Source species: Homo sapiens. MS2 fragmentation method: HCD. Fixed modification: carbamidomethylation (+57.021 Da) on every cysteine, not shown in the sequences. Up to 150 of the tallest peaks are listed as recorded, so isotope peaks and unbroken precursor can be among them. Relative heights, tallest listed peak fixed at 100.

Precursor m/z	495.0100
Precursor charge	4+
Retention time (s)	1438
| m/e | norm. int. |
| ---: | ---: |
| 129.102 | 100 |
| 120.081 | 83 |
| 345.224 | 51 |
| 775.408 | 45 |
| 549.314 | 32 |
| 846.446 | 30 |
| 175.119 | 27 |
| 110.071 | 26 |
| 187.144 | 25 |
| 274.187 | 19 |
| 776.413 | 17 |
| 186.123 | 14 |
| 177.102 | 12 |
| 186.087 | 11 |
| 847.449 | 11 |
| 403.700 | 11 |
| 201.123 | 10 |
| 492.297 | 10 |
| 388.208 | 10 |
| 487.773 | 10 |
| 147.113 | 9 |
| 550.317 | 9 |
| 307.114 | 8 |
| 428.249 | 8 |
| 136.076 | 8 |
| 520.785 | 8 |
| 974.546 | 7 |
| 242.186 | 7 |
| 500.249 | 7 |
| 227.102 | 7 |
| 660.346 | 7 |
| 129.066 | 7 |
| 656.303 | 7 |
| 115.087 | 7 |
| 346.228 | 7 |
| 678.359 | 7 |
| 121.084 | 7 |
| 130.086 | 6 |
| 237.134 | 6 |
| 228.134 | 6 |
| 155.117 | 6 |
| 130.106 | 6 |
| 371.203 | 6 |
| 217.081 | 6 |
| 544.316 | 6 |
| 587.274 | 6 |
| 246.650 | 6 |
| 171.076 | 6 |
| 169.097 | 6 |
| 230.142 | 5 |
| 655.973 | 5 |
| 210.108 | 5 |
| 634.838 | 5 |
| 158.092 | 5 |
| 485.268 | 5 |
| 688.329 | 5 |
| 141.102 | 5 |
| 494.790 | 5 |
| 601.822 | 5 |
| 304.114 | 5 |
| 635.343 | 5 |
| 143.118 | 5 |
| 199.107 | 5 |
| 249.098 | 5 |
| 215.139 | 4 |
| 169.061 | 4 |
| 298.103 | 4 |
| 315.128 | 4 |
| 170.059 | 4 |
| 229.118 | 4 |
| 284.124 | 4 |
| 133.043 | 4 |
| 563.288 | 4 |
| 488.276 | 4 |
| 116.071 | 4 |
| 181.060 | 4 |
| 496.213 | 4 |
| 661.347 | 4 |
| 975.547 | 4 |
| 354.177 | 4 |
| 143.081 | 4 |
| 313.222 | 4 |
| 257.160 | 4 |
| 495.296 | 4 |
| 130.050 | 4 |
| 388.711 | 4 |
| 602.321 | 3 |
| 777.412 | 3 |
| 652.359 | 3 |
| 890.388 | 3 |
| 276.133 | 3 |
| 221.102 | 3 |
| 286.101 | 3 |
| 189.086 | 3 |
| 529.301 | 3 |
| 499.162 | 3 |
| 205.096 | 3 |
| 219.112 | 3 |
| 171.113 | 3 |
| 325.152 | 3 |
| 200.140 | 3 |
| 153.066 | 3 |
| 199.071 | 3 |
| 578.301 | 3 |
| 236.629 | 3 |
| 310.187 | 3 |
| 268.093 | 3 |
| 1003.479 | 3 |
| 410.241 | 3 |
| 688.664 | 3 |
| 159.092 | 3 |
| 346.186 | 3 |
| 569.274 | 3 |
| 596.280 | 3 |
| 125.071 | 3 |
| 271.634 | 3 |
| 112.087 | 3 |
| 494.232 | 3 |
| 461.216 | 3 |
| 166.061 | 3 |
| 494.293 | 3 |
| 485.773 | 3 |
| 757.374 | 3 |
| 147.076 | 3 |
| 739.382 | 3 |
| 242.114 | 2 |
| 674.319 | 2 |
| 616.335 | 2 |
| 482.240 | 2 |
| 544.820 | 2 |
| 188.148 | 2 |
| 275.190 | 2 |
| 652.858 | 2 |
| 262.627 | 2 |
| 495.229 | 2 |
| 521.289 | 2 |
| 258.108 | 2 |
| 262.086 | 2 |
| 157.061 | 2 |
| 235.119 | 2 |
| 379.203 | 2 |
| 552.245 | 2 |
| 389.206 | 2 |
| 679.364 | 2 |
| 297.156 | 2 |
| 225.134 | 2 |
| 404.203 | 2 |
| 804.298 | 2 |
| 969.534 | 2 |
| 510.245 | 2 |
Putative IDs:
#1 GKGQESSTDIKAPEGFAVR (prob. 0.90)
Formula: C84H137N25O30
Calculated mass: 1975.9963 Da
Matched intensity: 58%
Species: Homo sapiens
What each peak is:
| m/z | ion |
|---|---|
| 120.081 | immonium F |
| 345.224 | y3 |
| 775.408 | y7 |
| 549.314 | y5 |
| 846.446 | y8 |
| 175.119 | y1 |
| 274.187 | y2 |
| 776.413 | y7 M+1 |
| 186.123 | b2 |
| 177.102 | b4-H2O 2+ |
| 186.087 | internal-GQ |
| 847.449 | y8 M+1 |
| 201.123 | internal-DI-CO |
| 492.297 | y4 |
| 388.208 | y7 2+ |
| 487.773 | y9 2+ |
| 550.317 | y5 M+1 |
| 428.249 | internal-DIKA |
| 974.546 | y9 |
| 242.186 | internal-IK |
| 500.249 | b5 |
| 227.102 | internal-PE |
| 660.346 | y6-H2O |
| 346.228 | y3 M+1 |
| 678.359 | y6 |
| 121.084 | immonium F M+1 |
| 371.203 | b4 |
| 217.081 | internal-ES |
| 544.316 | y10 2+ |
| 587.274 | b6 |
| 246.650 | y4 2+ |
| 171.076 | internal-ST-H2O |
| 169.097 | b2-NH3 |
| 158.092 | y1-NH3 |
| 304.114 | internal-ESS |
| 143.118 | internal-AV-CO |
| 199.107 | internal-PE-CO |
| 315.128 | internal-GQE |
| 229.118 | internal-DI |
| 284.124 | internal-PEG |
| 488.276 | y9 2+ M+1 |
| 661.347 | y6-H2O M+1 |
| 975.547 | y9 M+1 |
| 354.177 | b4-NH3 |
| 313.222 | internal-IKA |
| 257.160 | y2-NH3 |
| 388.711 | y7 2+ M+1 |
| 777.412 | y7 M+2 |
| 652.359 | y12 2+ |
| 890.388 | b9 |
| 276.133 | internal-GFA |
| 286.101 | internal-ESS-H2O |
| 189.086 | internal-ST |
| 205.096 | internal-GF |
| 219.112 | internal-FA |
| 171.113 | internal-AV |
| 200.140 | internal-KA |
| 199.071 | internal-ES-H2O |
| 112.087 | immonium R-NH3 |
| 739.382 | y14 2+ |
| 242.114 | b5-NH3 2+ |
| 482.240 | b5-H2O |
| 544.820 | y10 2+ M+1 |
| 275.190 | y2 M+1 |
| 652.858 | y12 2+ M+1 |
| 258.108 | internal-QE |
| 379.203 | y7-H2O 2+ |
| 679.364 | y6 M+1 |
| 225.134 | b3-H2O |